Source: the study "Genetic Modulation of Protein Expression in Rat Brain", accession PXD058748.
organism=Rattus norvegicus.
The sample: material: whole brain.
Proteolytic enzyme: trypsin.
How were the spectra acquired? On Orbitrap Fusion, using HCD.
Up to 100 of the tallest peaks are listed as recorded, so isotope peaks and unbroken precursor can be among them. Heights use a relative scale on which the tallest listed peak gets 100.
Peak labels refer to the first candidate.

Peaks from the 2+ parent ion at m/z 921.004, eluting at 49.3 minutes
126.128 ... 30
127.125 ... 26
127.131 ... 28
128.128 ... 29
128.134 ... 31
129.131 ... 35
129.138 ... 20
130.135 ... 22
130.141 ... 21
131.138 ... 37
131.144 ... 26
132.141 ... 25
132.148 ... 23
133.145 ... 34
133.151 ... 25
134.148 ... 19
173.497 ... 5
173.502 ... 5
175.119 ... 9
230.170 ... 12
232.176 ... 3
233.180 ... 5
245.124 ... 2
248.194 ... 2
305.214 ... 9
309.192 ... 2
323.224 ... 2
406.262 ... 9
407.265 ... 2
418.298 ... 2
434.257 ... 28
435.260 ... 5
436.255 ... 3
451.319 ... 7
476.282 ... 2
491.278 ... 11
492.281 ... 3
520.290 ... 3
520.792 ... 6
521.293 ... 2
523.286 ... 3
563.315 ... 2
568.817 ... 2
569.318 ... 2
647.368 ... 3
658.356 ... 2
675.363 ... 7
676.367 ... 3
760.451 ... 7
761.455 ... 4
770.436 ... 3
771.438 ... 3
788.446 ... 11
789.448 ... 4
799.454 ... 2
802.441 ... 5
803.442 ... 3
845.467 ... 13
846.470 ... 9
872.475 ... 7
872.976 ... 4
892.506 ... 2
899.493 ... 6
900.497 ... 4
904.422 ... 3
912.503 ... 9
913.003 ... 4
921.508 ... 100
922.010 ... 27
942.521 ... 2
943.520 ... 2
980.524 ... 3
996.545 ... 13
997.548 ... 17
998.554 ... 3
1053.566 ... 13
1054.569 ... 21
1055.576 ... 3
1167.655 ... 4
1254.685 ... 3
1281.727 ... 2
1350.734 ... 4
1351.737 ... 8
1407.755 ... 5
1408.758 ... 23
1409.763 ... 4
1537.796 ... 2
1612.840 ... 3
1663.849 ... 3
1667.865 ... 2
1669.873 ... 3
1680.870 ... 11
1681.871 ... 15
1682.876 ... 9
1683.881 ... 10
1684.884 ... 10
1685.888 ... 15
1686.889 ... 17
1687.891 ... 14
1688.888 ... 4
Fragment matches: 126.13 reporter, 127.13 reporter, 127.13 reporter, 128.13 reporter, 128.13 reporter, 129.13 reporter, 129.14 reporter, 130.14 reporter, 130.14 reporter, 131.14 reporter, 131.14 reporter, 132.14 reporter, 132.15 reporter, 133.15 reporter, 133.15 reporter, 134.15 reporter, 175.12 y1, 245.12 y2-NH3, 305.21 tag ion, 406.26 a1, 407.27 a1 M+1, 434.26 b1, 435.26 b1 M+1, 476.28 y4, 491.28 b2, 492.28 b2 M+1, 563.32 y5, 647.37 a4, 675.36 b4, 676.37 b4 M+1, 760.45 a5, 761.46 a5 M+1, 770.44 b5-H2O, 771.44 b5-H2O M+1, 788.45 b5, 789.45 b5 M+1, 802.44 y8, 803.44 y8 M+1, 845.47 b6, 846.47 b6 M+1, 899.49 y9, 900.50 y9 M+1, 912.50 precursor-NH3++, 913.00 precursor-NH3++ M+1, 942.52 b7, 943.52 b7 M+1, 996.55 y10, 1053.57 y11, 1350.73 y14, 1407.76 y15
ID: [TMTpro]-EGPSLGPPPAASTLSR 0.99
Mods: a TMTpro tag on the N-terminus
Formula: C74[13C]7H134N20[15N]2O26
Theoretical neutral mass: 1840.0015 Da
Bond coverage: 10 of 15
Protein: E3 ubiquitin-protein ligase BRE1B (Rnf40, Q8CJB9)
Species: Rattus norvegicus
Precursor neutral mass: 1839.993 Da